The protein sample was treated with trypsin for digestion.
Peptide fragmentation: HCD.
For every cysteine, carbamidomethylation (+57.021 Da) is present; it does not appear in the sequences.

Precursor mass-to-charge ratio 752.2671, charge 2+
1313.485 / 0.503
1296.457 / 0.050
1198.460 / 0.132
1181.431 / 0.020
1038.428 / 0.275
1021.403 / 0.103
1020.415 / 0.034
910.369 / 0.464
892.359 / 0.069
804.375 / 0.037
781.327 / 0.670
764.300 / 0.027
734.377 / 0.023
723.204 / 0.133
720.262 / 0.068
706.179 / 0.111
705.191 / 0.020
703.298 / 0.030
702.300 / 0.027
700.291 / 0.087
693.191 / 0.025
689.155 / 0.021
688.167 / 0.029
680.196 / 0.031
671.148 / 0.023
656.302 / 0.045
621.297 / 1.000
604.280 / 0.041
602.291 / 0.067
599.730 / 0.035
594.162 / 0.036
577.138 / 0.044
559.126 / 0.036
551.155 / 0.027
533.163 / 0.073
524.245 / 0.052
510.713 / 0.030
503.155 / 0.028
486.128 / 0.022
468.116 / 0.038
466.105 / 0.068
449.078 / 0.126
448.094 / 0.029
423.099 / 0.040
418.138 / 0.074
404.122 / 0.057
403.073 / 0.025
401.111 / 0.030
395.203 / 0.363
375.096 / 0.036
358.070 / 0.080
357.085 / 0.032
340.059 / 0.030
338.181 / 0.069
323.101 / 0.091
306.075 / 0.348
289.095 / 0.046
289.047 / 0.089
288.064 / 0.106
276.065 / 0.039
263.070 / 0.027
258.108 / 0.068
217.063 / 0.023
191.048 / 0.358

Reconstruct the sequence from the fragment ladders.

Precursor neutral mass is 1502.520 Da (m/z 752.2671, charge state 2+).

Start at 19.018 (water plus a proton) and follow the y series from the C-terminus:
y2 338.181: +319.163 = a gap (could be R + Y, in either order)
y3 395.203: +57.022 = G
y4 524.245: +129.042 = E
y5 621.297: +97.052 = P
y6 781.327: +160.030 = C(+57.02)
y7 910.369: +129.042 = E
y8 1038.428: +128.059 = Q
y9 1198.460: +160.032 = C(+57.02)
y10 1313.485: +115.025 = D
Step from the last y ion to MH+: 190.04 = M(+15.99) with the terminal +43.01

b series (read from the N-terminus; start 1.007, a proton):
b1 191.048: +190.041 = M(+15.99) with the terminal +43.01
b2 306.075: +115.027 = D
b3 466.105: +160.030 = C(+57.02)
b4 594.162: +128.057 = Q
b5 723.204: +129.042 = E

Putting the steps together: [+43.0058]-M[+15.9949]DCQECPEG[319.163]. This is not a full sequence.

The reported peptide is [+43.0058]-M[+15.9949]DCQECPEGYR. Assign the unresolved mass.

YR accounts for the 319.163 gap (calc. 319.164).
Whole peptide: calculated 1502.522 Da, measured 1502.520.

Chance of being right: 99%
Peak labels:
- 338.181: y2
- 395.203: y3
- 524.245: y4
- 621.297: y5
- 781.327: y6
- 910.369: y7
- 1038.428: y8
- 1198.460: y9
- 599.730: y9^2+
- 1313.485: y10
- 191.048: b1
- 306.075: b2
- 466.105: b3
- 594.162: b4
- 723.204: b5
- 764.300: y6-NH3
- 892.359: y7-H2O
- 1020.415: y8-H2O
- 1021.403: y8-NH3
- 510.713: y8-H2O^2+
- 1181.431: y9-NH3
- 1296.457: y10-NH3
- 288.064: b2-H2O
- 448.094: b3-H2O
- 577.138: b4-NH3
- 705.191: b5-H2O
- 706.179: b5-NH3
- 720.262: precursor-CH4SO^2+
- 258.108: internal-QE
- 276.065: internal-DC
- 289.095: internal-CQ
- 404.122: internal-DCQ
- 418.138: internal-CQE
- 533.163: internal-DCQE